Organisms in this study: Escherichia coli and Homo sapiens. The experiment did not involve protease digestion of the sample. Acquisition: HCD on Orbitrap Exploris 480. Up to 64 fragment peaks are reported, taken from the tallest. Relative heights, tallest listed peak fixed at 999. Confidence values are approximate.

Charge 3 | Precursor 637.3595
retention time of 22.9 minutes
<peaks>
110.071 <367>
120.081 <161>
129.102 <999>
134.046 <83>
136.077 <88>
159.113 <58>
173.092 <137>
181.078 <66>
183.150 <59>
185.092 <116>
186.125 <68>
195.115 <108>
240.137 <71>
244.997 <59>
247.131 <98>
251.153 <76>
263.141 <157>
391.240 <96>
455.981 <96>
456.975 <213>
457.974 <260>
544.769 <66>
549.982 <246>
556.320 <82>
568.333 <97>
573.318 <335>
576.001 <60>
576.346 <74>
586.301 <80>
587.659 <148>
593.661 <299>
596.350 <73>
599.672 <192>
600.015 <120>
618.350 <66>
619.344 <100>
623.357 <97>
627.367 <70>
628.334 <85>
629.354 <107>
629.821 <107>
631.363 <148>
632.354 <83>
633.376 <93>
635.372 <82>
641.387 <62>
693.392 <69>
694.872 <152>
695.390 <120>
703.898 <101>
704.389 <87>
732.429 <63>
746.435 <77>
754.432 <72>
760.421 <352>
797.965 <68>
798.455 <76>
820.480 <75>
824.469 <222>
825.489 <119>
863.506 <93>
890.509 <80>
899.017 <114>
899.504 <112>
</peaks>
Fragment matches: 263.14 -> y2, 391.24 -> y3, 641.39 -> y5, 863.51 -> y14++, 576.00 -> y14+++, 899.02 -> y15++, 185.09 -> b2, 627.37 -> b6, 760.42 -> b13++, 824.47 -> b14++, 890.51 -> y15-NH3++, 694.87 -> b12-H2O++, 631.36 -> p-H2O+++, 110.07 -> Imm-H
Interpretation: [Acetyl]-AASAKRKQEEKHLKML (90%)
Molecular formula: C82H144N26O24S
Theoretical neutral mass: 1909.0568 Da
Intensity explained: 25%
Cleavages seen: 6 of 15
Species: Homo sapiens
Measured neutral mass: 1909.057 Da
Order not fixed by the main ion series: S3-R6, K7-K11, H12-L13, M15-L16